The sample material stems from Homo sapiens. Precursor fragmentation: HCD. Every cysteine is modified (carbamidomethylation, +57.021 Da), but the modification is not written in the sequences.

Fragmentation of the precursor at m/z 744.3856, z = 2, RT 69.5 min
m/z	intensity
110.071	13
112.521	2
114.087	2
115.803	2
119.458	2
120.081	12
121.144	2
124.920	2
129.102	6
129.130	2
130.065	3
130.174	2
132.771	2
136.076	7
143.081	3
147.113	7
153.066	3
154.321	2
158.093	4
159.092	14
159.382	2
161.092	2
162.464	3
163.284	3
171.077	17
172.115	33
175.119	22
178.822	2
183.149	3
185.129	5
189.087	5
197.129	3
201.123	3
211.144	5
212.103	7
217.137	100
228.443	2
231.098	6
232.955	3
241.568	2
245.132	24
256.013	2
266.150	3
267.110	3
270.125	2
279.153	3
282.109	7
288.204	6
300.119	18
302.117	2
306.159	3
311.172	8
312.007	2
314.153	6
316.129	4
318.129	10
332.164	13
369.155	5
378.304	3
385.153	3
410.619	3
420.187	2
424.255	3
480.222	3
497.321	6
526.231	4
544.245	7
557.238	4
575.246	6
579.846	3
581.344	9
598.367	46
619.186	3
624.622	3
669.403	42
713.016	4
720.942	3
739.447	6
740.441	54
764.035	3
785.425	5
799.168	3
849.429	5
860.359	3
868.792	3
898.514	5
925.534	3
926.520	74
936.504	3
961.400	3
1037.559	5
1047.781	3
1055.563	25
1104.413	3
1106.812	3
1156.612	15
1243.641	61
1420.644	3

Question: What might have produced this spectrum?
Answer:
1. MISTEWAAPNVLR: firm

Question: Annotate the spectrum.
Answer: 217.137 -> a(2) | 926.520 -> y(8) | 1243.641 -> y(11) | 740.441 -> y(7) | 598.367 -> y(5) | 669.403 -> y(6) | 1055.563 -> y(9) | 245.132 -> b(2) | 175.119 -> y(1) | 300.119 -> int. STE-18 | 171.077 -> int. ST-18 | 1156.612 -> y(10) | 159.092 -> Imm-W | 332.164 -> b(3) | 318.129 -> int. STE | 581.344 -> y(5)-17 | 311.172 -> int. PNV | 212.103 -> int. PN | 544.245 -> b(5)-18 | 314.153 -> b(3)-18 | 231.098 -> int. TE | 288.204 -> y(2) | 1037.559 -> y(9)-18 | 189.087 -> int. ST | 316.129 -> int. EW | 158.093 -> y(1)-17 | 424.255 -> int. PNVL | 201.123 -> int. IS | 143.081 -> int. AA | 161.092 -> int. ST-28

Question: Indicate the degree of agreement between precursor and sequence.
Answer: The calculated m/z is 744.3874, so the error is -2.4 ppm.